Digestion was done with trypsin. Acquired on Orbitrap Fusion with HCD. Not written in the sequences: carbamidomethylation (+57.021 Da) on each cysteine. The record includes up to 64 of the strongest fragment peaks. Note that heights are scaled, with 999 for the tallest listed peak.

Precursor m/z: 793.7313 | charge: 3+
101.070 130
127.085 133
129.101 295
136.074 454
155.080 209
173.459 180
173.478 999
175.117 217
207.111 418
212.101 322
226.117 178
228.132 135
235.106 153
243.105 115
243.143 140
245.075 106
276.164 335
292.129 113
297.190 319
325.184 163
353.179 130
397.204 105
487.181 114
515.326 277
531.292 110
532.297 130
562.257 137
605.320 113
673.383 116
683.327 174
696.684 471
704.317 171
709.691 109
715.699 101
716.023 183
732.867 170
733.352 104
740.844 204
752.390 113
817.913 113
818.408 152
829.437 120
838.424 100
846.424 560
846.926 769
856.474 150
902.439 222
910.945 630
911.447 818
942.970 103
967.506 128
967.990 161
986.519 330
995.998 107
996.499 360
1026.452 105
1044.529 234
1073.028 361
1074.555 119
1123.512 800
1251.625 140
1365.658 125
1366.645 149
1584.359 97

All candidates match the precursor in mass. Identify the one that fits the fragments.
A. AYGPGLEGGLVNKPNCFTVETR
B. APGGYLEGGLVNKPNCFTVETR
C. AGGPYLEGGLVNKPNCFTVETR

A

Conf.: confident
Annotated peaks: 127.085 [internal GP-CO]; 136.074 [imm Y]; 155.080 [internal GP]; 175.117 [y1]; 207.111 [a2]; 212.101 [internal PN]; 228.132 [internal GGL]; 235.106 [b2]; 243.143 [internal NK]; 276.164 [y2]; 292.129 [b3]; 325.184 [internal GPGL]; 397.204 [internal PGLE]; 562.257 [y9^2]; 605.320 [y5]; 683.327 [y11^2]; 696.684 [y19^3]; 732.867 [y12^2]; 752.390 [y6]; 817.913 [y14^2]; 818.408 [y14^2 M+1]; 846.424 [y15^2]; 846.926 [y15^2 M+1]; 902.439 [y16-NH3^2]; 910.945 [y16^2]; 911.447 [y16^2 M+1]; 995.998 [y18^2]; 996.499 [b11-H2O]; 1026.452 [y8]; 1044.529 [y19^2]; 1073.028 [y20^2]; 1123.512 [y9]; 1251.625 [y10]; 1365.658 [y11]